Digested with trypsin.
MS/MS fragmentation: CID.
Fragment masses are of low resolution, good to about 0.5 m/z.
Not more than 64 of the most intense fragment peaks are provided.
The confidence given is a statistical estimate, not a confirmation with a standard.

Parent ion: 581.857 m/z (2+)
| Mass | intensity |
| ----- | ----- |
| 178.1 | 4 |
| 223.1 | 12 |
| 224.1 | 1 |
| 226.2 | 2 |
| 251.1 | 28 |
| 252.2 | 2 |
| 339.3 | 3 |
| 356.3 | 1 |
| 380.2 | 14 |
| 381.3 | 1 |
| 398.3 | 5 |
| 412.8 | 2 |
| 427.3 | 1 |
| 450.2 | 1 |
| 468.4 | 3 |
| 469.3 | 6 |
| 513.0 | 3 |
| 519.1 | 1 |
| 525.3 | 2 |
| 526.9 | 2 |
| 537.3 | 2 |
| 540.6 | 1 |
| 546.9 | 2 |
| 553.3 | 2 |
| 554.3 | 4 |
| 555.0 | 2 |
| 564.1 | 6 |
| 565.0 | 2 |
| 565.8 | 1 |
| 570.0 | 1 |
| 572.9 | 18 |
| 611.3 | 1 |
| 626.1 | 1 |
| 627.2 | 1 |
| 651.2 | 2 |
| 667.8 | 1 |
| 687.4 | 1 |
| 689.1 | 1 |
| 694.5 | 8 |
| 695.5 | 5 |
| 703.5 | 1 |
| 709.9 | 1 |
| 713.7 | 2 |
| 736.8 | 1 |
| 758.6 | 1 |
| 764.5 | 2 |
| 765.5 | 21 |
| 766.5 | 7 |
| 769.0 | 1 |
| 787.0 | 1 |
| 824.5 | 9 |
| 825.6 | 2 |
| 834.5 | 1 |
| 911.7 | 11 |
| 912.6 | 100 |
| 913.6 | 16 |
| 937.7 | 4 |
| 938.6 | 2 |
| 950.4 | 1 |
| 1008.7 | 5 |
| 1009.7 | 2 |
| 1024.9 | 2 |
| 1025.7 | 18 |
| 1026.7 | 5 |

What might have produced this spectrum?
{"HLFALLELAK[Label:13C(6)15N(2)]": "99%"}

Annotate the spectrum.
339.3 is y_3, 468.4 is y_4, 694.5 is y_6, 765.5 is y_7, 912.6 is y_8, 1025.7 is y_9, 251.1 is b_2, 398.3 is b_3, 469.3 is b_4, 824.5 is b_7, 937.7 is b_8, 380.2 is b_3-H2O, 223.1 is a_2, 554.3 is a_5, 572.9 is prec-H2O++, 381.3 is b_3-H2O 13C, 766.5 is y_7 13C, 825.6 is b_7 13C, 913.6 is y_8 13C, 938.6 is b_8 13C, 1026.7 is y_9 13C

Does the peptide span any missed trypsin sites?
The peptide contains none.

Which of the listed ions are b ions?
b2, b3, b4, b7 and b8.

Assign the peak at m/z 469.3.
Ion b_4 is the peak at m/z 469.3: the first 4 residues (HLFA), charge 1+.